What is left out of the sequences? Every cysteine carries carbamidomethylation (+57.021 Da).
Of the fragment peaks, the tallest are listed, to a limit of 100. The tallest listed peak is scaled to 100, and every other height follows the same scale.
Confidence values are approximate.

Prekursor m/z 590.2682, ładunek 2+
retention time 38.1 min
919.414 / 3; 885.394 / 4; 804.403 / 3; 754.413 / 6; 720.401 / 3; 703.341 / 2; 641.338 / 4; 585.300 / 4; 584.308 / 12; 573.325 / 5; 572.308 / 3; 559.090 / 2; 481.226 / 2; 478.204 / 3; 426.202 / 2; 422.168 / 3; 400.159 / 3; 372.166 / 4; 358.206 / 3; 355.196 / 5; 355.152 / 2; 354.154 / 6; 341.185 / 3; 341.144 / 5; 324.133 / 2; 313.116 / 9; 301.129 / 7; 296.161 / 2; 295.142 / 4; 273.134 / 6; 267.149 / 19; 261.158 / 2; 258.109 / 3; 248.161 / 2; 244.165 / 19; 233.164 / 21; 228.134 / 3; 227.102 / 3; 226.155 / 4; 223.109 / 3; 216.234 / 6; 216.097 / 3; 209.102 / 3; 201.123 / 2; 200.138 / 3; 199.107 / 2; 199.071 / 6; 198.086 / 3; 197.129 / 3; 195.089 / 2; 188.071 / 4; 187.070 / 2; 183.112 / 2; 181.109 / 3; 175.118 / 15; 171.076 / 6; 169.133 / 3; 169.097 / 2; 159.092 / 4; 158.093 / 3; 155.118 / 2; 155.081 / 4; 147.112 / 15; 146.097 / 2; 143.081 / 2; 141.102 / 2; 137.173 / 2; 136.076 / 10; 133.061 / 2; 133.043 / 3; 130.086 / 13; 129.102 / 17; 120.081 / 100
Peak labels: 147.112 y1 +K, 244.165 y2 +P, 358.206 y3 +N, 584.308 y5 +PE, 885.394 y8 +ADD, 295.142 b2 +FF, 129.102 y1-H2O, 130.086 y1-NH3, 226.155 y2-H2O, 341.185 y3-NH3, 267.149 a2, 187.070 AD internal, 199.107 PE-CO internal, 227.102 PE internal, 341.144 PEN internal, 120.081 Imm-F
First choice: FFADDPENPK
Certainty: almost certain, 98%
PTMs: none
Calculated monoisotopic mass: 1178.5244 Da
Share of listed intensity explained: 50%
Organism: Proteus mirabilis
Measured neutral mass: 1178.522 Da

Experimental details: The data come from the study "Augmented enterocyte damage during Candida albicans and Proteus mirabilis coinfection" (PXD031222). Organisms in this study: Candida albicans and Proteus mirabilis HI4320. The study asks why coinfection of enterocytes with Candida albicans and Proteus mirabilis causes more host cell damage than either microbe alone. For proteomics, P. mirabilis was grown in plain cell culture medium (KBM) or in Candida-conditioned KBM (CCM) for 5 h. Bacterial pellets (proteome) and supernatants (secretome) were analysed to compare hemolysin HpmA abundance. Conditions of this sample: strain: HI4320; medium: KBM cell culture medium; treatment: none (unconditioned medium); time: 5 h. The digest was prepared with trypsin. Source instrument: Q Exactive HF.